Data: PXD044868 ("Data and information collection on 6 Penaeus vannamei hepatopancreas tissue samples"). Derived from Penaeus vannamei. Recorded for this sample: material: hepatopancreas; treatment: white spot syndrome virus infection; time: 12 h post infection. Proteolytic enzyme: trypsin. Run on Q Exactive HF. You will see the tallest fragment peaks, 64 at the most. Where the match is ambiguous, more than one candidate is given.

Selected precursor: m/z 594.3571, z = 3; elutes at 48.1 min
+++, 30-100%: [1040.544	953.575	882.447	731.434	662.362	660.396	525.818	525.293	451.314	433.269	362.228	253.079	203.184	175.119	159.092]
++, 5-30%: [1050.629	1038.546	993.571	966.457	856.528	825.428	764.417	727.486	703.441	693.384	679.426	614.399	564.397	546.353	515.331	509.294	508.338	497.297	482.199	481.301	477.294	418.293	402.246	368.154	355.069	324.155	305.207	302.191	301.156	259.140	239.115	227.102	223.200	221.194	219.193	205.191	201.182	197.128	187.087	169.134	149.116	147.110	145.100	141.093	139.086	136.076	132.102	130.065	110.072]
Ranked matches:
  (itraq8)-QIGGAPPELVLLNR (confident, 99%)
Formula: C73[13C]7H137N22[15N]O22
Monoisotopic mass: 1780.0514 Da
Error: -1.1 ppm
Share of listed intensity explained: 24%
Source protein: Selenoprotein M (SelM, A5J2A1)
Location: 66-79
Stretches of unproven order: L12-N13
Peak assignments:
- y1+, 175.119
- int. PPE, 324.155
- y3+, 402.246
- b1+, 433.269
- y8++, 477.294
- y4+, 515.331
- y9++, 525.818
- b2+, 546.353
- y5+, 614.399
- b4+, 660.396
- a5+, 703.441
- y6+, 727.486
- b5+, 731.434
- y7+, 856.528
- y8+, 953.575
- y9+, 1050.629